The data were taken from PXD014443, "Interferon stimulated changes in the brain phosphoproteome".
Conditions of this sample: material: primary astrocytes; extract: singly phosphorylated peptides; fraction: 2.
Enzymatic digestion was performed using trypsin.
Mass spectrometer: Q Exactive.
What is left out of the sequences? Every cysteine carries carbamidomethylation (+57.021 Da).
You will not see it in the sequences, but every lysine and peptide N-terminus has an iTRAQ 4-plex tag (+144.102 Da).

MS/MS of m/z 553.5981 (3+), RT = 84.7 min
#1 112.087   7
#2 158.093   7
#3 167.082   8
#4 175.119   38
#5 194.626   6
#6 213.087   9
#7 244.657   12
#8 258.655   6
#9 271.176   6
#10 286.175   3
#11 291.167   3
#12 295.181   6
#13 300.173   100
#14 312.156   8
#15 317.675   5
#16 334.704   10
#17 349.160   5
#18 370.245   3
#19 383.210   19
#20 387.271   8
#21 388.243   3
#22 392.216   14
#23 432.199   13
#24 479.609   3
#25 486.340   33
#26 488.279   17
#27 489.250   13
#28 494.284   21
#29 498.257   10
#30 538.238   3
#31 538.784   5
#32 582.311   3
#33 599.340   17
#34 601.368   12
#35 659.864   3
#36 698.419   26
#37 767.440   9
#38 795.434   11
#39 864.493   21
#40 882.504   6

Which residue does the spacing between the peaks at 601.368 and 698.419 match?
The peaks are 97.051 apart, matching proline (P) with residue mass 97.053.

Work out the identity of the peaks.
175.119: y1 +R | 387.271: y3 +VL | 486.340: y4 +V | 601.368: y5 +D | 698.419: y6 +P | 388.243: b2 +SR | 194.626: b2 2+ | 258.655: b3 2+ +Q | 349.160: b4 2+ +T(+79.97) | 158.093: y1-NH3 | 271.176: y2-NH3 | 370.245: y3-NH3 | 767.440: y7-H3PO4 | 864.493: y8-H3PO4 | 599.340: b4-H3PO4 | 300.173: b4-H3PO4 2+ | 432.199: b6-H3PO4 2+ | 538.238: b8-H3PO4 2+ | 213.087: internal PD | 312.156: internal PDV | 112.087: immonium R-NH3

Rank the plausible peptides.
SRQT(+79.97)PS(+79.97)PDVVLR - firm, 99%